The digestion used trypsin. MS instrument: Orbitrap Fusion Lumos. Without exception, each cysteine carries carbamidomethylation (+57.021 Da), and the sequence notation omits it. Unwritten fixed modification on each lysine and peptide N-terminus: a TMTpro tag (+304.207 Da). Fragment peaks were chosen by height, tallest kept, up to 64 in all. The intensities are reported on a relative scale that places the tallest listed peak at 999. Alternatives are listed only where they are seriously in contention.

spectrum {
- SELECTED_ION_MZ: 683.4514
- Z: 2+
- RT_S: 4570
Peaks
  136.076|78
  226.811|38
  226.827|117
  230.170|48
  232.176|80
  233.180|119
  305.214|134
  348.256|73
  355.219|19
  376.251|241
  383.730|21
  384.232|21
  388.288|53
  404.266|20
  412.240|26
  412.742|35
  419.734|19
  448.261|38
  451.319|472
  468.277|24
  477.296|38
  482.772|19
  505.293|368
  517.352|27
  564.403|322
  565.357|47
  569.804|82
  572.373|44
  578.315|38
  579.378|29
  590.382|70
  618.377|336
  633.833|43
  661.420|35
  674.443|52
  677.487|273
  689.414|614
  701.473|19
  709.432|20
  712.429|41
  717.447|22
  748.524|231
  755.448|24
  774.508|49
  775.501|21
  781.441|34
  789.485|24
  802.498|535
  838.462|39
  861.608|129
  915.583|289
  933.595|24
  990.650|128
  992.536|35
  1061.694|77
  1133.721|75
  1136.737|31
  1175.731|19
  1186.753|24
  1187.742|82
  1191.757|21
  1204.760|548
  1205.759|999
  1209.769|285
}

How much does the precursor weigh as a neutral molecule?
The expression (m/z − 1.00728) × 2 evaluates to 1364.888 Da.

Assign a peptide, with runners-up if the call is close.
{"AELALLK": "firm"}

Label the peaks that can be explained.
y_1: 451.319
y_2: 564.403
y_3: 677.487
y_4: 748.524
y_5: 861.608
y_6: 990.650
b_1: 376.251
b_2: 505.293
b_3: 618.377
b_4: 689.414
b_5: 802.498
b_6: 915.583
a_1: 348.256
a_2: 477.296
a_3: 590.382
a_4: 661.420
a_5: 774.508
precursor-18(2+): 674.443
cleaved tag: 305.214

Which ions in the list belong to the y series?
y1, y2, y3, y4, y5 and y6.